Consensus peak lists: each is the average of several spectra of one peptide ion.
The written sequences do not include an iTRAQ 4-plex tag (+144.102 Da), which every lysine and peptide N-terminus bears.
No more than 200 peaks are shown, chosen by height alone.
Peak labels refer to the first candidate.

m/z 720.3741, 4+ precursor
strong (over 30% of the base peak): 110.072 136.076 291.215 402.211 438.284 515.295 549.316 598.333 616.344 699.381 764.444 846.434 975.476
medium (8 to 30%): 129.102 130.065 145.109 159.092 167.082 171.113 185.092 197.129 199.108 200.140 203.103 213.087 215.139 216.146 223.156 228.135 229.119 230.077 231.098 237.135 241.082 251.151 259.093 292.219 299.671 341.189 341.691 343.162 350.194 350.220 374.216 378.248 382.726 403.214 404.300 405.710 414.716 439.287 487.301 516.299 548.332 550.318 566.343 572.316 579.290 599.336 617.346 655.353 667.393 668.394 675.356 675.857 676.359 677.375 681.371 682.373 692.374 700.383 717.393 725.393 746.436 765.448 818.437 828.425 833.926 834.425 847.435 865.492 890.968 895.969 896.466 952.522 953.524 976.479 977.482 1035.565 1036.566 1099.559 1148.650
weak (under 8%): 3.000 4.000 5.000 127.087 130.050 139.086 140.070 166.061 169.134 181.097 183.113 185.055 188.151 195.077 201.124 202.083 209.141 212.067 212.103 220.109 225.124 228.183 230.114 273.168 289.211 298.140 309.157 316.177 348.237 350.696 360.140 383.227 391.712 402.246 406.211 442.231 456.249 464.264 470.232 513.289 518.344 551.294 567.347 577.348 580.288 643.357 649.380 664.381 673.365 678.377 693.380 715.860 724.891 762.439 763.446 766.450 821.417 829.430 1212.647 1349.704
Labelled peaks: 291.215 is y1, 438.284 is y2, 566.343 is y3, 667.393 is y4, 764.444 is y5, 382.726 is y5++, 865.492 is y6, 952.522 is y7, 1099.559 is y8, 1212.647 is y9, 1349.704 is y10, 675.356 is y10++, 724.891 is y11++, 895.969 is y14++, 216.146 is b1, 273.168 is b2, 402.211 is b3, 515.295 is b4, 616.344 is b5, 717.393 is b6, 846.434 is b7, 975.476 is b8, 833.926 is b14++, 548.332 is y3-H2O, 549.316 is y3-NH3, 649.380 is y4-H2O, 746.436 is y5-H2O, 1035.565 is y8-CH4SO, 1148.650 is y9-CH4SO, 643.357 is y10-CH4SO++, 598.333 is b5-H2O, 699.381 is b6-H2O, 828.425 is b7-H2O, 188.151 is a1, 374.216 is a3, 487.301 is a4, 818.437 is a7, 171.113 is int TP-CO, 181.097 is int TP-H2O, 185.092 is int TT-H2O, 197.129 is int LT-H2O, 199.108 is int TP, 200.140 is int NI-CO, 201.124 is int ID-CO, 202.083 is int DN-CO, 203.103 is int TT, 209.141 is int VH-CO, 212.103 is int TQ-H2O, 213.087 is int TE-H2O, 215.139 is int LT, 223.156 is int HI-CO, 228.135 is int NI, 229.119 is int ID, 230.077 is int DN, 230.114 is int TQ, 231.098 is int TE, 237.135 is int VH, 241.082 is int EE-H2O, 251.151 is int HI, 259.093 is int EE, 343.162 is int IDN, 350.220 is int IVH, 360.140 is int TEE, 442.231 is int DNIV, 456.249 is int IDNI, 464.264 is int NIVH, 110.072 is immonium H, 145.109 is whole tag, 292.219 is y1 M+1, 383.227 is y5++ M+1, 403.214 is b3 M+1, 439.287 is y2 M+1, 516.299 is b4 M+1, 550.318 is y3-NH3 M+1, 567.347 is y3 M+1, 599.336 is b5-H2O M+1, 617.346 is b5 M+1, 668.394 is y4 M+1, 675.857 is y10++ M+1, 676.359 is y10++ M+2, 700.383 is b6-H2O M+1, 725.393 is y11++ M+1, 765.448 is y5 M+1, 766.450 is y5 M+2, 829.430 is b7-H2O M+1, 834.425 is b14++ M+1, 847.435 is b7 M+1, 896.466 is y14++ M+1, 953.524 is y7 M+1, 976.479 is b8 M+1, 977.482 is b8 M+2, 1036.566 is y8-CH4SO M+1
Match: AGELTTEEIDNIVHIM[Oxidation]STPTQFK (99%)
Modifications: oxidation on M16; Theoretical neutral mass: 2877.4674 Da; Share of listed intensity explained: 77%; Bond coverage: 20 of 22

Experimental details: The sample was prepared from Plasmodium falciparum. Tandem mass spectra were obtained by HCD.